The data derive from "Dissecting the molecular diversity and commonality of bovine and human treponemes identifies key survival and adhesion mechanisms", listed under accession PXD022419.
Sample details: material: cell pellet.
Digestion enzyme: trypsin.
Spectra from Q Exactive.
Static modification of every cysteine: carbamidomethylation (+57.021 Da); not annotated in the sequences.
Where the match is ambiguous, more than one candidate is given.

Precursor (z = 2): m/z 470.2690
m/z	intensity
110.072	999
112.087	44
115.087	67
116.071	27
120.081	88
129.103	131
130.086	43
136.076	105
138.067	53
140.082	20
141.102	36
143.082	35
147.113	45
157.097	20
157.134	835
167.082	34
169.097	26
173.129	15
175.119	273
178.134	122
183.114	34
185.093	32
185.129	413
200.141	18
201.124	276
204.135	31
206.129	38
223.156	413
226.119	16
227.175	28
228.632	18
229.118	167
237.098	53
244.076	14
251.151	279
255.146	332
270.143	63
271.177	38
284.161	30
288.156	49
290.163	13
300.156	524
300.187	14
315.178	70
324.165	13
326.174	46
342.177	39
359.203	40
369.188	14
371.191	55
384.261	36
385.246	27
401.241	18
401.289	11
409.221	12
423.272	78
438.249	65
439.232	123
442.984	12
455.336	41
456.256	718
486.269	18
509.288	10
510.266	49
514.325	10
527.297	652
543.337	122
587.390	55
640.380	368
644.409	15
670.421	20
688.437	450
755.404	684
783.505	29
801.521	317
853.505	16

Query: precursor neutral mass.
A neutral mass of 938.523 Da follows from (m/z − 1.00728) × 2.

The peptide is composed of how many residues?
A total of 9 residues.

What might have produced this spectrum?
ALDIAPSPR (prob. 0.99)

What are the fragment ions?
R-NH3 immonium	112.087
AP-CO internal	141.102
PS-CO internal	157.097
a(2)+	157.134
PS-H2O internal	167.082
AP internal	169.097
y(1)+	175.119
PS internal	185.093
b(2)+	185.129
LD-CO internal	201.124
y(4)++	228.632
LD internal	229.118
y(2)-NH3+	255.146
b(3)+	300.156
y(3)-NH3+	342.177
y(3)+	359.203
y(4)-H2O+	438.249
y(4)-NH3+	439.232
y(4)+	456.256
y(5)-H2O+	509.288
y(5)-NH3+	510.266
y(5)+	527.297
y(6)+	640.380
y(7)+	755.404
Probably co-isolated: HLTSVLLR/2 at m/z 469.79, with b(2)+ 251.151, y(3)+ 401.289, y(5)+ 587.390, y(6)+ 688.437, y(7)+ 801.521